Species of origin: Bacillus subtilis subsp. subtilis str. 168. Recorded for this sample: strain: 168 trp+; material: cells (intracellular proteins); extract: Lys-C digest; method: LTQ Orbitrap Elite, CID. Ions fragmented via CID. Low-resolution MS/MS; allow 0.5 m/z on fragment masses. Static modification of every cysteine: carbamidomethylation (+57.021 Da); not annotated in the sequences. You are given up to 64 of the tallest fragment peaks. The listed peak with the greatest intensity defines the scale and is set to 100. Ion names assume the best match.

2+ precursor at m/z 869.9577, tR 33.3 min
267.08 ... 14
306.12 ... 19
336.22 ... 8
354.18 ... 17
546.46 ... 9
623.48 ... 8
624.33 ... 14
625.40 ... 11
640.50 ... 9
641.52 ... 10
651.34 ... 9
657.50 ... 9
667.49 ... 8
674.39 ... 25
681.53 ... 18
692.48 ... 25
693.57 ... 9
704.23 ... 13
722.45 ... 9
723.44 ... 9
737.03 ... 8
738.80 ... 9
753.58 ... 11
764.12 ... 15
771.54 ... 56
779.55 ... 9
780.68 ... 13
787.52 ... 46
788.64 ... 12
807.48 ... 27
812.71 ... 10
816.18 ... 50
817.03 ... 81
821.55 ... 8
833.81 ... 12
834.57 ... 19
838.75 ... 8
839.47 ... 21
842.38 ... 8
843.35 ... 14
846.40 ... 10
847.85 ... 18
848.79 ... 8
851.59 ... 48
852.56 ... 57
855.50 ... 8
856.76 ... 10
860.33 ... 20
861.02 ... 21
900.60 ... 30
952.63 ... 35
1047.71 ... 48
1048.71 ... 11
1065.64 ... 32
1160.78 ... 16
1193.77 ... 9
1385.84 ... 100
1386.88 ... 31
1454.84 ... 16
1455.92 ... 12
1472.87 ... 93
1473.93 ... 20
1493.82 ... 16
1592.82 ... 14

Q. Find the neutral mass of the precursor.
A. That works out to 1737.901 Da: (m/z − 1.00728) × 2.

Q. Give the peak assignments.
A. 546.46 y_5, 787.52 y_7 +IQ, 900.60 y_8 +I, 1047.71 y_9 +F, 1160.78 y_10 +I, 1385.84 y_12 +PQ, 1472.87 y_13 +S, 737.03 y_13²⁺, 267.08 b_2 +HE, 354.18 b_3 +S, 692.48 b_6 +PQI, 839.47 b_7 +F, 952.63 b_8 +I, 1065.64 b_9 +I, 1193.77 b_10 +Q, 1493.82 b_13 +NGE, 1592.82 b_14 +V, 1454.84 y_13-H2O, 336.22 b_3-H2O, 821.55 b_7-H2O, 674.39 y_6 or b_6-H2O, 861.02 precursor-H2O²⁺, 788.64 y_7+i, 1048.71 y_9+i, 1386.88 y_12+i, 1455.92 y_13-H2O+i, 1473.93 y_13+i

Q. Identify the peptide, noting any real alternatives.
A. HESPQIFIIQNGEVK
Probability: 0.99
Close rivals: n/a

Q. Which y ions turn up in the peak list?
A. y5, y7, y8, y9, y10, y12 and y13.

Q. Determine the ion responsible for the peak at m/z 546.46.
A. The peak at m/z 546.46 comes from y_5, that is, the last 5 residues (NGEVK), charge 1+.

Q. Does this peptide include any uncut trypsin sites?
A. No.